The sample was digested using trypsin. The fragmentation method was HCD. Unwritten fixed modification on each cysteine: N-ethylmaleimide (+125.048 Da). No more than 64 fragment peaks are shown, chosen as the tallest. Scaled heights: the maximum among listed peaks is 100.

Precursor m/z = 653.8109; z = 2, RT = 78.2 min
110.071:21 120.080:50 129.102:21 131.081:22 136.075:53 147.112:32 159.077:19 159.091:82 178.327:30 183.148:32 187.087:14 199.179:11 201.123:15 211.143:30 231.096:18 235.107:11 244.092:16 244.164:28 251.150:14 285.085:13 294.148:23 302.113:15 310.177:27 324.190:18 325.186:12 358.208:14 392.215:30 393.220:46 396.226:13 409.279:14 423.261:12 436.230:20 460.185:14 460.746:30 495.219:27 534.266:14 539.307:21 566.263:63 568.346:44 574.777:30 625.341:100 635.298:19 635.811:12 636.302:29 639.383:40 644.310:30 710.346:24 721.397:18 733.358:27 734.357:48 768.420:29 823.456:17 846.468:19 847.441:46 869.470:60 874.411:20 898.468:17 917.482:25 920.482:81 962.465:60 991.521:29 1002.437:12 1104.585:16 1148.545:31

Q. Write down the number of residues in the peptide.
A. 10 residues.

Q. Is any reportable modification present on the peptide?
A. Yes, namely oxidation on M9.

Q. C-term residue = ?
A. Lysine (K).

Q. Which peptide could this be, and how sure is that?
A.
1) SAWDLCLVM[+15.9949]K (prob. 99%)

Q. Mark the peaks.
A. W immonium (159.091) | y8-NH3++ (566.263) | y7 (962.465) | y5 (734.357) | y3 (393.220) | y6 (847.441) | y1 (147.112) | y8 (1148.545) | y8++ (574.777) | y2 (294.148) | a2 (131.081) | y1-H2O (129.102) | b2 (159.077) | y7-CH4SO (898.468) | b4 (460.185)

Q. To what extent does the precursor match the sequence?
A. That is an error of -1.9 ppm, since the calculated m/z is 653.8121.